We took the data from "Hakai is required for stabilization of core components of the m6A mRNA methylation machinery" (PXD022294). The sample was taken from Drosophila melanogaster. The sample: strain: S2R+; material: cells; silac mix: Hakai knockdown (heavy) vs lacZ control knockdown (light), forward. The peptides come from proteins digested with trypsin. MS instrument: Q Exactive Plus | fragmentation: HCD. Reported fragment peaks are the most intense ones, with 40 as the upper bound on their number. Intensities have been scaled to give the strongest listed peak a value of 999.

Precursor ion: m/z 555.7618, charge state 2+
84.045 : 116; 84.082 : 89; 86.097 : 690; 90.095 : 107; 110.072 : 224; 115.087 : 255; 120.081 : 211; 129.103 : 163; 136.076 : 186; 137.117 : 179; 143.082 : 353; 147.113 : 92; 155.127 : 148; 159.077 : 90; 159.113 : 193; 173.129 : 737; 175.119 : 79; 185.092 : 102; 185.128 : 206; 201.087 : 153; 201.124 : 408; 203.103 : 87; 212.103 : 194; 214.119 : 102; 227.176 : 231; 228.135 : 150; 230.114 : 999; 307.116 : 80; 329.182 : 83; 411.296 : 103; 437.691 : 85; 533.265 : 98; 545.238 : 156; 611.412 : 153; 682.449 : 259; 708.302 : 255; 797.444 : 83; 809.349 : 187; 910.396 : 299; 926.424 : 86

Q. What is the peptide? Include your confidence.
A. SLTTYMNDR[Label:13C(6)15N(4)] 99%

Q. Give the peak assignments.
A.
- a_2, 173.13
- Imm-L/I, 86.10
- b_2, 201.12
- y_7, 910.40
- y_5, 708.30
- y_1, 185.13
- y_6, 809.35
- Imm-Y, 136.08
- y_4, 545.24

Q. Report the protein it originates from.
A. Protein argonaute-2 (AGO2, Q9VUQ5), residues 516 to 524; the same sequence is also encoded elsewhere (other genes: 1).

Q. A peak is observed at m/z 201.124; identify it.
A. That peak, m/z 201.124, is b_2: the first 2 residues (SL), charge 1+.

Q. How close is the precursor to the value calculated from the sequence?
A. Expected m/z 555.7598; deviation +3.6 ppm.

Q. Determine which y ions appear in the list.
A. y1, y4, y5, y6 and y7.